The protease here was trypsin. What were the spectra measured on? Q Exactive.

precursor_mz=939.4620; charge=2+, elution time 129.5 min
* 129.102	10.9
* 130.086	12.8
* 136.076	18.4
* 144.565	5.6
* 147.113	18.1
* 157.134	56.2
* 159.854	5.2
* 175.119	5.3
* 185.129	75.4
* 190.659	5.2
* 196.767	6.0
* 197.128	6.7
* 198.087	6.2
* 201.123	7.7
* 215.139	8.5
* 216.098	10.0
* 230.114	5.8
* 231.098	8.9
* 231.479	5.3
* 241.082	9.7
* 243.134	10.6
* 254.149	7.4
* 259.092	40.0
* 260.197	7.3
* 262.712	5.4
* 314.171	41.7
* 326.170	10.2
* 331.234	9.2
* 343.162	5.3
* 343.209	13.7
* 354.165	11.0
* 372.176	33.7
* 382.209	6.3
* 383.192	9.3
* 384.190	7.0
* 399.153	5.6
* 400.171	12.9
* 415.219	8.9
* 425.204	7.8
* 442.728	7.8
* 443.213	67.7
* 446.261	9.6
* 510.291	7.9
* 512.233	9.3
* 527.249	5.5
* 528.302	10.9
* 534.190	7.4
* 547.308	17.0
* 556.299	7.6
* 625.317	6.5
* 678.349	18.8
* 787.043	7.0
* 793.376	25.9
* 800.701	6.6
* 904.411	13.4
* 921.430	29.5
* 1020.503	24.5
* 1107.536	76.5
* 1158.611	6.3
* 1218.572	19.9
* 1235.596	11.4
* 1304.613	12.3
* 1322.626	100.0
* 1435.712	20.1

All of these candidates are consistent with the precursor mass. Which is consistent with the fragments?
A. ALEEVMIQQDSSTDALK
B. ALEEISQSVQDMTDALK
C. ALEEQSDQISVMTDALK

Answer: B

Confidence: 0.99
Interpreted peaks: 129.102: y1-H2O, 130.086: y1-NH3, 147.113: y1, 157.134: a2, 185.129: b2, 198.087: SQ-H2O internal, 201.123: IS internal, 215.139: LE-CO internal, 216.098: SQ internal, 231.098: EE-CO internal, 241.082: EE-H2O internal, 243.134: LE internal, 259.092: EE internal, 260.197: y2, 314.171: b3, 331.234: y3, 343.162: VQD internal, 354.165: LEE-H2O internal, 372.176: LEE internal, 415.219: a4, 425.204: b4-H2O, 443.213: b4, 446.261: y4, 528.302: a5, 547.308: y5, 556.299: b5, 625.317: b6-H2O, 678.349: y6, 793.376: y7, 904.411: y8-NH3, 921.430: y8, 1020.503: y9, 1107.536: y10, 1218.572: y11-NH3, 1235.596: y11, 1304.613: y12-H2O, 1322.626: y12, 1435.712: y13